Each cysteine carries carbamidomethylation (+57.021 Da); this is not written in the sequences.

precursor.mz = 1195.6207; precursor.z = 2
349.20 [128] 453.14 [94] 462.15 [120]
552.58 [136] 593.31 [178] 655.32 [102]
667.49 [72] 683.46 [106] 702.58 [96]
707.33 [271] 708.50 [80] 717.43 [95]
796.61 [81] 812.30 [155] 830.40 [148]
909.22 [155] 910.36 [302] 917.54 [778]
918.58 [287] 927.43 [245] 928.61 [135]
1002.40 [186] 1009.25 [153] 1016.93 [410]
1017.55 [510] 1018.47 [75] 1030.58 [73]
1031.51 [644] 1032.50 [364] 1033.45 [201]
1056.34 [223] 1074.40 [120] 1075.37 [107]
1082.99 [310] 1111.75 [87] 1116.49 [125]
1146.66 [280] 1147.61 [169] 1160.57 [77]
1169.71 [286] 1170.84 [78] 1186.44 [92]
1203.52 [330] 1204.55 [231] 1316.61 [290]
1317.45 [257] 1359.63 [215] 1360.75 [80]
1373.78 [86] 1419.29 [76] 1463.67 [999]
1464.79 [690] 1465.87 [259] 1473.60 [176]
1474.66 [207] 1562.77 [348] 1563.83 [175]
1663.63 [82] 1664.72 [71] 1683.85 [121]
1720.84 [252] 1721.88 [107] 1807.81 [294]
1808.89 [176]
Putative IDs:
#1 LLMPQSGTVFLGDNPINMLSSR [0.99]
Modifications: none; Monoisotopic mass: 2389.2134 Da; Precursor mass error: +5.6 ppm; Intensity explained: 69%; Bond coverage: 15 of 21; Order taken from the database: P4-Q5, G7-T8, P15-I16, S20-R22
Ion assignments: 349.20 (y3), 462.15 (y4), 593.31 (y5), 707.33 (y6), 708.50 (y6 iso1), 910.36 (b9-17), 917.54 (y8), 918.58 (y8 iso1), 927.43 (b9), 928.61 (b9 iso1), 1016.93 (y19^2), 1031.51 (y9), 1032.50 (y9 iso1), 1074.40 (b10), 1082.99 (y20^2), 1146.66 (y10), 1147.61 (y10 iso1), 1203.52 (y11), 1204.55 (y11 iso1), 1316.61 (y12), 1317.45 (y12 iso1), 1359.63 (b13), 1360.75 (b13 iso1), 1463.67 (y13), 1464.79 (y13 iso1), 1473.60 (b14), 1562.77 (y14), 1563.83 (y14 iso1), 1683.85 (b16), 1720.84 (y16), 1721.88 (y16 iso1), 1807.81 (y17), 1808.89 (y17 iso1)

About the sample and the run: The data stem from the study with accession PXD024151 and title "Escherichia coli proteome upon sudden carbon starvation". The sample material stems from Escherichia coli. Experimental condition: material: cells. The digesting enzyme was trypsin. The peptide ions were fragmented by CID; the mass spectrometer was LTQ Orbitrap Elite. MS2 resolution: low (0.5 m/z tolerance).